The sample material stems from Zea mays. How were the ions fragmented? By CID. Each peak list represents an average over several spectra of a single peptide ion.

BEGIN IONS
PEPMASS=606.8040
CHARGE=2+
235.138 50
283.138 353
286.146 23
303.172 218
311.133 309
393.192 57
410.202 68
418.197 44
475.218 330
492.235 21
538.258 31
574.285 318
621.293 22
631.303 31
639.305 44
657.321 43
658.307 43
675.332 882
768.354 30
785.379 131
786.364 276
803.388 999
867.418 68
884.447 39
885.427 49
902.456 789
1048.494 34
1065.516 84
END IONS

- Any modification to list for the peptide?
  The answer is no.

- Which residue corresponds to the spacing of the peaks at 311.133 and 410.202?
  A difference of 99.069 is observed; it matches valine (V), residue mass 99.068.

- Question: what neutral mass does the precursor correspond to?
  Using (m/z − 1.00728) × 2, the mass is 1211.593 Da.

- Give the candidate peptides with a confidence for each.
  FYVQTVGDQR (99%)

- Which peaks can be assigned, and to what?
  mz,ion
803.388,y7
675.332,y6
902.456,y8
283.138,a2
475.218,y4
574.285,y5
311.133,b2
786.364,y7-17
303.172,y2
785.379,y7-18
1065.516,y9
410.202,b3
393.192,y7-18^2
885.427,y8-17
639.305,b5
418.197,y3
658.307,y6-17
657.321,y6-18
884.447,y8-18
1048.494,y9-17
538.258,b4
286.146,y2-17
621.293,b5-18
492.235,int. YVQT

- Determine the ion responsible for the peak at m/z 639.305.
  The signal at m/z 639.305 corresponds to b5, namely the first 5 residues (FYVQT), charge 1+.

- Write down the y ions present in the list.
  y2, y3, y4, y5, y6, y7, y8 and y9.

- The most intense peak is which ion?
  Assignment for m/z 803.388: y7, i.e. the last 7 residues (QTVGDQR), charge 1+.

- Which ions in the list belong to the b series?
  b2, b3, b4 and b5.